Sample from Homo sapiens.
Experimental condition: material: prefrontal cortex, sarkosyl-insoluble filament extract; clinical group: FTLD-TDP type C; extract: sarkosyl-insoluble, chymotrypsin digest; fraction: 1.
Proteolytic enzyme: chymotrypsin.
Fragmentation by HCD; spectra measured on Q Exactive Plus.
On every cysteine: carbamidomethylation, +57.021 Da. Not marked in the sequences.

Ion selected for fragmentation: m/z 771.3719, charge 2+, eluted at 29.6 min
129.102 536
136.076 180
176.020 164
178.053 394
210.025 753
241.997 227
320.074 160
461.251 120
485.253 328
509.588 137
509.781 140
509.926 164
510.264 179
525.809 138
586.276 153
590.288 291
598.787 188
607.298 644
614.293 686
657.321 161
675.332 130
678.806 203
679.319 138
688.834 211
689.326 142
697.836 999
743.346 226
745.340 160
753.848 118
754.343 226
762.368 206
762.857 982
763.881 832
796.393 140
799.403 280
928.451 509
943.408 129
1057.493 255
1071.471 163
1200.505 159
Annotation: 485.25 (y3), 614.29 (y4), 743.35 (y5), 943.41 (y7), 1071.47 (y8), 1200.51 (y9), 678.81 (y10 2+), 799.40 (b7), 928.45 (b8), 1057.49 (b9), 607.30 (b10 2+), 688.83 (b11 2+), 598.79 (b10-NH3 2+), 762.37 (parent-H2O 2+), 762.86 (parent-NH3 2+), 136.08 (imm(Y))
Sequences that fit:
1. GKREQAEEERYF | 99%
Mods: none; Bond coverage: 9 of 11; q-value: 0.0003; From protein: ATPase inhibitor, mitochondrial (ATP5IF1, Q9UII2); Location: 48-59; Species: Homo sapiens; Observed mass: 1540.729 Da; Residues whose order the peaks leave open: G1-K2, A6-E7